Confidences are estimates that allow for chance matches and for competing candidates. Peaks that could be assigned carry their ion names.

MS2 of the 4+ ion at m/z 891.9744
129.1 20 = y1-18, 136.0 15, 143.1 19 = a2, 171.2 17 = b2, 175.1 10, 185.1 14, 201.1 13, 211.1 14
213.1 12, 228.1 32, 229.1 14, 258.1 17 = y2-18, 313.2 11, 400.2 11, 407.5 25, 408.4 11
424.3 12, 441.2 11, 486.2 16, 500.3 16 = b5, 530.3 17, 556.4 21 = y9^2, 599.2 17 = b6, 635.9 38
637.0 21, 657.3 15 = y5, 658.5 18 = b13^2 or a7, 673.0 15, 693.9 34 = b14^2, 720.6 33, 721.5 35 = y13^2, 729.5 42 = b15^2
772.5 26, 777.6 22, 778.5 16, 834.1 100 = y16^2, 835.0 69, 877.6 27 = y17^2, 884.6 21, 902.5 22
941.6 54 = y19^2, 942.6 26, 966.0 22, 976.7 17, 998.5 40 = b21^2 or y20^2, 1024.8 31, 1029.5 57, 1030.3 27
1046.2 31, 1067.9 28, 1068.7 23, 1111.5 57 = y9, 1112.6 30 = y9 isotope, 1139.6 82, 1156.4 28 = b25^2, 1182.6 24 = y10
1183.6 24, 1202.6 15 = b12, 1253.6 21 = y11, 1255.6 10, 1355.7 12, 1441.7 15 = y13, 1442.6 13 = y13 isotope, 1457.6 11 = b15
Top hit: LGTEVVSDKDGTIAALLGASPGASTAAPIMLHLMEK
Certainty: 90%
Mods: none; Chemical formula: C155H262N40O51S2; Calculated monoisotopic mass: 3563.8579 Da; Bonds covered: 14 of 35; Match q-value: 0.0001; Order not fixed by the main ion series: L1-G2, T3-V5, S7-T12, I13-A14, G18-A19, P21-A23, S24-T25, P28-L31, H32-K36

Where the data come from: Proteins were digested with trypsin. Spectra from Orbitrap Fusion, fragmentation method HCD. The fragment scans are low resolution (about ±0.5 m/z).